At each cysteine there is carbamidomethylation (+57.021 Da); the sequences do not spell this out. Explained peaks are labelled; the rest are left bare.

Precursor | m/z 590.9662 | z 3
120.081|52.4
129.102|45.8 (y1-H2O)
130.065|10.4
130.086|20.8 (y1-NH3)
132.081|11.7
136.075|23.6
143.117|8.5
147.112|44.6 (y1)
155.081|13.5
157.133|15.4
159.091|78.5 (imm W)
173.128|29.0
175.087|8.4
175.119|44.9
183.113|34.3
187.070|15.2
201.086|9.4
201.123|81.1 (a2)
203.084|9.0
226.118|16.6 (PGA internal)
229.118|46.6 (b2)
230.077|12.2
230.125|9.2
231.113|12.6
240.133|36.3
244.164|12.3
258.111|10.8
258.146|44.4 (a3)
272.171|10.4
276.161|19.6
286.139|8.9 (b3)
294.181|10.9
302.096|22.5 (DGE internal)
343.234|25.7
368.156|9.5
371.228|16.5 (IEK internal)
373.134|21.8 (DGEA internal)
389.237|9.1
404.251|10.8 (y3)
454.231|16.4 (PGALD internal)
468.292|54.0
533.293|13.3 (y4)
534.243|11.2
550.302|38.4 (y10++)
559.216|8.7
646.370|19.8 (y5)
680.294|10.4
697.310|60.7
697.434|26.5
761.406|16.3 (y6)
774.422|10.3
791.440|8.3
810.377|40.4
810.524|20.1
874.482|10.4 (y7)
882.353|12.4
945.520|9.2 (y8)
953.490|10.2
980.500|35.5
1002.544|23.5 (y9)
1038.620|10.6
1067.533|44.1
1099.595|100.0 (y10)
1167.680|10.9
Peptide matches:
#1 LDGEAWPGALDIEKEK, very strong
PTMs: none
Elemental formula: C79H123N19O27
Calculated monoisotopic mass: 1769.8836 Da
Intensity explained: 46%
Neutral mass: 1769.877 Da
Order not fixed by the main ion series: L1-D2, E4-W6, K14-E15

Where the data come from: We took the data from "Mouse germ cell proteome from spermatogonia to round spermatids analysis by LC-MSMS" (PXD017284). The biological source of the sample is Mus musculus. Conditions of this sample: material: male germ cells; time: round spermatids; fraction: fraction 1. The peptides come from proteins digested with trypsin. Instrument: Q Exactive HF; fragmentation: HCD.